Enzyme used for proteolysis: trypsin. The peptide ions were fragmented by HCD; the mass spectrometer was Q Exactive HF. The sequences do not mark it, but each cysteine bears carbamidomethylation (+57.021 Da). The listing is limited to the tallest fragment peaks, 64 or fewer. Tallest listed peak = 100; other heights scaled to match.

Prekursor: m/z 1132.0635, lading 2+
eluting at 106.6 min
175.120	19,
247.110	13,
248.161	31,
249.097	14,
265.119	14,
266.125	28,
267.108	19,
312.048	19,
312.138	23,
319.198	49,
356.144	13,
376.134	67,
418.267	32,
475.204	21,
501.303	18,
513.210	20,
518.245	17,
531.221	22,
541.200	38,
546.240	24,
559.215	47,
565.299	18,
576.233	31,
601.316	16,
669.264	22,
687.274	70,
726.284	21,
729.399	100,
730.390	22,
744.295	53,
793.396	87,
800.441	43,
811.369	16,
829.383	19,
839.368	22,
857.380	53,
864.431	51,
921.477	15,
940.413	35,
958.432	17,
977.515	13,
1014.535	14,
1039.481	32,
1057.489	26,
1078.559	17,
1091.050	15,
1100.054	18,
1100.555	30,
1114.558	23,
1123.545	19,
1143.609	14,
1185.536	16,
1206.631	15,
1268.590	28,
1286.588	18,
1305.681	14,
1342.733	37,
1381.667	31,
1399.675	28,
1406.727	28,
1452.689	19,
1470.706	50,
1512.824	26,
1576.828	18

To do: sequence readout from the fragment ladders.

Precursor m/z 1132.0635 at 2+ works out to 2262.112 Da neutral mass.

y ladder (C-terminus first), start = water + proton (19.018):
y2 248.161: +229.143 = a gap that could be K + T
y3 319.198: +71.037 = A
y4 418.267: +99.069 = V
y5 565.299: +147.032 = M(+15.99)
y7 793.396: +228.097 = a gap that could be D + L/I, or E + V, or M + P, or N + N
y8 864.431: +71.035 = A
y9 977.515: +113.084 = L/I
y10 1078.559: +101.044 = T
y11 1206.631: +128.072 = Q
y12 1305.681: +99.050 = V
y13 1406.727: +101.046 = T
y15 1576.828: +170.101 = a gap that could be A + V, or G + L/I
MH+ - last y ion: 686.29 = a gap, left open

b ladder, starting at 1.007 for a proton, read from the N-terminus:
b 559.215: +558.208 = a gap, left open
b 687.274: +128.059 = Q
b 744.295: +57.021 = G
b 857.380: +113.085 = L/I
b 958.432: +101.052 = T
b 1057.489: +99.057 = V
b 1185.536: +128.047 = Q
b 1286.588: +101.052 = T
b 1399.675: +113.087 = L/I
b 1470.706: +71.031 = A

So far the sequence reads [558.208 Da]QGLTVQTLA[228.097 Da]M[+15.9949]VA[229.143 Da], with masses in place of the unread parts. I and L are not distinguished.

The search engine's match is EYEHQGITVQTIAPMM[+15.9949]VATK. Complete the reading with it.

Gap 558.208 -> EYEH (558.207)
Gap 228.097 -> PM (228.093)
Gap 229.143 -> TK (229.143)
Calculated mass 2262.102 Da; observed 2262.112 Da.

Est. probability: 0.90
Other possibilities: EYEHQGITVQTIAPM[+15.9949]MVATK, 0.05
Ion assignments for the leading candidate:
y2+ +TK: 248.16
y3+ +A: 319.20
y4+ +V: 418.27
y5+ +M[+15.9949]: 565.30
y7+ +PM: 793.40
y8+ +A: 864.43
y9+ +I: 977.52
y10+ +T: 1078.56
y11+ +Q: 1206.63
y12+ +V: 1305.68
y13+ +T: 1406.73
y15+ +GI: 1576.83
y17++ +HQ: 921.48
b4+: 559.22
b5+ +Q: 687.27
b6+ +G: 744.30
b7+ +I: 857.38
b8+ +T: 958.43
b9+ +V: 1057.49
b10+ +Q: 1185.54
b11+ +T: 1286.59
b12+ +I: 1399.68
b13+ +A: 1470.71
y5-CH4SO+: 501.30
y7-CH4SO+: 729.40
y13-CH4SO+: 1342.73
b4-H2O+: 541.20
b5-H2O+: 669.26
b6-H2O+: 726.28
b7-H2O+: 839.37
b8-H2O+: 940.41
b9-H2O+: 1039.48
b11-H2O+: 1268.59
b12-H2O+: 1381.67
b13-H2O+: 1452.69
a2+: 265.12
a4+: 531.22
a7+: 829.38
p-CH4SO++: 1100.05
p-NH3++: 1123.55
internal M[+15.9949]V: 247.11
internal EH-H2O: 249.10
internal HQ: 266.13
internal EH: 267.11
internal PMM[+15.9949]: 376.13
internal PMM[+15.9949]V: 475.20
internal PMM[+15.9949]VA: 546.24
p-CH4SO++ iso1: 1100.56